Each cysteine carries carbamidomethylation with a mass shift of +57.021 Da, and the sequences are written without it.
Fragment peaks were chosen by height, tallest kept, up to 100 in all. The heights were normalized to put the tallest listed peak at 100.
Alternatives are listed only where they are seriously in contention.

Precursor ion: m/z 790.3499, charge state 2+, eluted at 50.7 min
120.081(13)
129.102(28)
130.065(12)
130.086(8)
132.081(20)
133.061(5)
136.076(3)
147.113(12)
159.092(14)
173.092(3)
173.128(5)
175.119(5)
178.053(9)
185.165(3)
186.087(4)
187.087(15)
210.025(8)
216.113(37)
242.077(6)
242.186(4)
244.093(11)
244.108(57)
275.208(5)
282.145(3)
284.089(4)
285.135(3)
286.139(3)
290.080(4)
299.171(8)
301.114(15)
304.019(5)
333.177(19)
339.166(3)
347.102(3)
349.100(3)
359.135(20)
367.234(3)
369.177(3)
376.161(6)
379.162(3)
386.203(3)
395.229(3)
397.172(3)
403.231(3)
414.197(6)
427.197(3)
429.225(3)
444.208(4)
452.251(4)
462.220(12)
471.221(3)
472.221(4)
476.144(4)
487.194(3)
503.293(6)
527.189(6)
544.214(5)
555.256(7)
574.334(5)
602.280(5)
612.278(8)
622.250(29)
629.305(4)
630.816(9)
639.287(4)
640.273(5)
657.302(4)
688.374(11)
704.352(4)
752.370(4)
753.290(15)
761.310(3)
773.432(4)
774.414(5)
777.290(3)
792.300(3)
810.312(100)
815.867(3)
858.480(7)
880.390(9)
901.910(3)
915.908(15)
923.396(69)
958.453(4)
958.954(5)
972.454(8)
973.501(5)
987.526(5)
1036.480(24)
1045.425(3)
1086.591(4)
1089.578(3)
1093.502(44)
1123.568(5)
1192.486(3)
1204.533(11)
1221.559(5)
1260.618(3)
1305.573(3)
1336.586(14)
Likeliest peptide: GWDQGLLGMCEGEK
Confidence: 99%
Explained intensity: 66%
Bond coverage: 11 of 13
Fragment assignments: {"y1-18": 129.102, "y1-17": 130.086, "y1": 147.113, "immonium W": 159.092, "int. QG": 186.087, "a2": 216.113, "int. DQ": 244.093, "b2": 244.108, "int. CE": 290.080, "int. QGL": 299.171, "int. DQG": 301.114, "y3": 333.177, "int. CEG": 347.102, "int. GMC": 349.100, "b3": 359.135, "int. DQGL": 414.197, "y4-18": 444.208, "y4": 462.220, "int. CEGE": 476.144, "b4": 487.194, "b5-17": 527.189, "b5": 544.214, "y11-18^2": 602.280, "y5": 622.250, "a6": 629.305, "b6-18": 639.287, "b6-17": 640.273, "b6": 657.302, "b7-18": 752.370, "y6": 753.290, "y7-18": 792.300, "y7": 810.312, "y8": 923.396, "b9": 958.453, "y9": 1036.480, "y10": 1093.502, "y11-17": 1204.533, "y11": 1221.559, "y12": 1336.586}

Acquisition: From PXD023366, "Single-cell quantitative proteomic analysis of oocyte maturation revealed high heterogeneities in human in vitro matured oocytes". This sample is of Homo sapiens origin. Conditions of this sample: material: oocyte (single cell); time: germinal vesicle stage; treatment: none (immature). Proteolytic enzyme: trypsin. Measured on Q Exactive HF (HCD).